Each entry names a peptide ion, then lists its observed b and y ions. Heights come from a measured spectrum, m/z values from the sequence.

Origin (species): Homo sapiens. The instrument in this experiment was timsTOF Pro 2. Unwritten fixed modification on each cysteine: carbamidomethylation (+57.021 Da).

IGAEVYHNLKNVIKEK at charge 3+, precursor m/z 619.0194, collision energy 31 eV
peak_mz:730.446; height:91; label:y6
peak_mz:807.454; height:100; label:y13^2
peak_mz:842.973; height:55; label:y14^2
peak_mz:858.541; height:69; label:y7
peak_mz:871.483; height:97; label:y15^2
peak_mz:884.426; height:70; label:b8
peak_mz:1385.790; height:15; label:y11

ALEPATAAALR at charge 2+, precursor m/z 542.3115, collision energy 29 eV
peak_mz:314.171; height:13; label:b3
peak_mz:359.240; height:14; label:y3
peak_mz:411.224; height:10; label:b4
peak_mz:430.277; height:21; label:y4
peak_mz:482.261; height:13; label:b5
peak_mz:501.314; height:31; label:y5
peak_mz:583.309; height:5; label:b6
peak_mz:602.362; height:27; label:y6
peak_mz:673.399; height:17; label:y7
peak_mz:725.383; height:13; label:b8
peak_mz:770.452; height:100; label:y8
peak_mz:899.495; height:21; label:y9
peak_mz:909.504; height:6; label:b10

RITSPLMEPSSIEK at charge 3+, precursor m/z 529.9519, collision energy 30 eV
peak_mz:330.682; height:96; label:y6^2
peak_mz:458.272; height:65; label:b4
peak_mz:660.356; height:85; label:y6
peak_mz:668.409; height:100; label:b6
peak_mz:789.399; height:39; label:y7
peak_mz:799.449; height:32; label:b7
peak_mz:920.439; height:24; label:y8

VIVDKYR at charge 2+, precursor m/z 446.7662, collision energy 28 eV
peak_mz:312.228; height:43; label:b3
peak_mz:338.182; height:50; label:y2
peak_mz:466.277; height:98; label:y3
peak_mz:581.304; height:100; label:y4
peak_mz:680.373; height:87; label:y5
peak_mz:793.457; height:73; label:y6

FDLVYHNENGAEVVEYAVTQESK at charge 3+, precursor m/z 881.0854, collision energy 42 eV
peak_mz:346.185; height:74; label:y6^2
peak_mz:363.187; height:67; label:y3
peak_mz:376.187; height:62; label:b3
peak_mz:475.255; height:76; label:b4
peak_mz:491.246; height:38; label:y4
peak_mz:592.294; height:33; label:y5
peak_mz:595.267; height:66; label:b10^2
peak_mz:630.786; height:55; label:b11^2
peak_mz:691.346; height:80; label:y12^2
peak_mz:691.362; height:62; label:y6
peak_mz:695.307; height:55; label:b12^2
peak_mz:744.841; height:100; label:b13^2
peak_mz:762.399; height:67; label:y7
peak_mz:794.376; height:55; label:b14^2
peak_mz:889.420; height:29; label:b7
peak_mz:925.463; height:62; label:y8
peak_mz:975.947; height:45; label:b17^2
peak_mz:1018.463; height:18; label:b8
peak_mz:1054.505; height:55; label:y9
peak_mz:1076.005; height:79; label:b19^2
peak_mz:1132.506; height:35; label:b9
peak_mz:1153.573; height:41; label:y10
peak_mz:1189.527; height:43; label:b10
peak_mz:1252.642; height:19; label:y11
peak_mz:1260.564; height:32; label:b11
peak_mz:1389.607; height:50; label:b12
peak_mz:1488.675; height:52; label:b13

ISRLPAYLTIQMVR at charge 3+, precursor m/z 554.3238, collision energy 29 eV
peak_mz:323.689; height:76; label:y5^2
peak_mz:401.235; height:100; label:b7^2
peak_mz:405.228; height:55; label:y3
peak_mz:457.777; height:54; label:b8^2
peak_mz:508.300; height:49; label:b9^2
peak_mz:533.286; height:84; label:y4
peak_mz:638.398; height:55; label:b6
peak_mz:646.370; height:56; label:y5
peak_mz:747.418; height:86; label:y6
peak_mz:774.440; height:81; label:y13^2
peak_mz:801.462; height:68; label:b7
peak_mz:860.502; height:57; label:y7
peak_mz:914.546; height:50; label:b8
peak_mz:1015.594; height:38; label:b9